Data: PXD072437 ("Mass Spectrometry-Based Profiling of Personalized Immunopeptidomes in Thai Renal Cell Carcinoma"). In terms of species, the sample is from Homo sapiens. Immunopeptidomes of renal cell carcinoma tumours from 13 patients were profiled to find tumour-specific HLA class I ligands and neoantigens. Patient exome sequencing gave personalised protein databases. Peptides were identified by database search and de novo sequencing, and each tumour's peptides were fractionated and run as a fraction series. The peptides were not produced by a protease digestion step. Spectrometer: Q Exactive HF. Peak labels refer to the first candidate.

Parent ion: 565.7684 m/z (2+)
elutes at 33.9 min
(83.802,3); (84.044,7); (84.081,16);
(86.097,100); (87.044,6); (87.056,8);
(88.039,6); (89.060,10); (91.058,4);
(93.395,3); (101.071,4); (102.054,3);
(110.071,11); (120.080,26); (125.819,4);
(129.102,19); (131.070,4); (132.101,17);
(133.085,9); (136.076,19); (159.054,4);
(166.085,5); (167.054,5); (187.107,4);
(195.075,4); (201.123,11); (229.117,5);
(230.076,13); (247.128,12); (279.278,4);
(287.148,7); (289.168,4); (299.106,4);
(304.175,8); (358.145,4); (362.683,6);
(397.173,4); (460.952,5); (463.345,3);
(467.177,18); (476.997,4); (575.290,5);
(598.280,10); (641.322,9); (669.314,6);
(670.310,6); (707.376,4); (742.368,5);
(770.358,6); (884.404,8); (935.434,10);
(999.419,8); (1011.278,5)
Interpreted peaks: 86.097 (immonium L/I); 87.056 (immonium N); 88.039 (immonium D); 120.080 (immonium F); 132.101 (y1); 229.117 (y2-H2O); 230.076 (internal ND); 247.128 (y2); 287.148 (b2-NH3); 304.175 (b2); 598.280 (b4); 641.322 (a5); 669.314 (b5); 742.368 (a6); 770.358 (b6); 884.404 (b7); 935.434 (b8-CH4SO)
Top candidate: FRFM(ox)ATNDL (prob. 99%)
Modified residues: oxidation on M4
Formula: C50H75N13O15S
Mass error: -0.3 ppm
Observed mass: 1129.522 Da